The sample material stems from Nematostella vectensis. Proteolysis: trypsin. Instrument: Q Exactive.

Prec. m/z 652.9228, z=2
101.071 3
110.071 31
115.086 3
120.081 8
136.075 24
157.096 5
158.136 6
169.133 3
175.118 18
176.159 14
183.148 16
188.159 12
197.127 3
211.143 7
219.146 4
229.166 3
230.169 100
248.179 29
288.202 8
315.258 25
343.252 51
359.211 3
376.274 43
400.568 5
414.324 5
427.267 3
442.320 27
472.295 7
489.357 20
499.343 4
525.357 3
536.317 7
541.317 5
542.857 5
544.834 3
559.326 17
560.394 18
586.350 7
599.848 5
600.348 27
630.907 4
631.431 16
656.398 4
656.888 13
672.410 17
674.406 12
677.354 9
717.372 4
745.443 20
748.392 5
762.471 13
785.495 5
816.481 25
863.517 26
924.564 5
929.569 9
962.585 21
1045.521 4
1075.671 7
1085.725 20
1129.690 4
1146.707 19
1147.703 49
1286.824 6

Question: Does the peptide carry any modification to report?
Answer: Yes, a TMT 6/10/11-plex tag on the N-terminus and a TMT 6/10/11-plex tag on K8.

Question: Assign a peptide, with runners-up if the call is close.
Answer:
1) (tmt)-LVTMAAIK(tmt), 99%

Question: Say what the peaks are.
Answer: 230.169 (cleaved tag) | 315.258 (a1) | 343.252 (b1) | 376.274 (y1) | 414.324 (a2) | 442.320 (b2) | 489.357 (y2) | 525.357 (b3-18) | 560.394 (y3) | 631.431 (y4) | 656.398 (b4-18) | 674.406 (b4) | 745.443 (b5) | 762.471 (y5) | 816.481 (b6) | 863.517 (y6) | 929.569 (b7) | 962.585 (y7)

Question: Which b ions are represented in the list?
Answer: b1, b2, b4, b5, b6 and b7.

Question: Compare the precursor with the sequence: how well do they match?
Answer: Calc. m/z 652.9224, error +0.6 ppm.

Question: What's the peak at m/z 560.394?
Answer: The ion y3 accounts for m/z 560.394: the last 3 residues (AIK), charge 1+.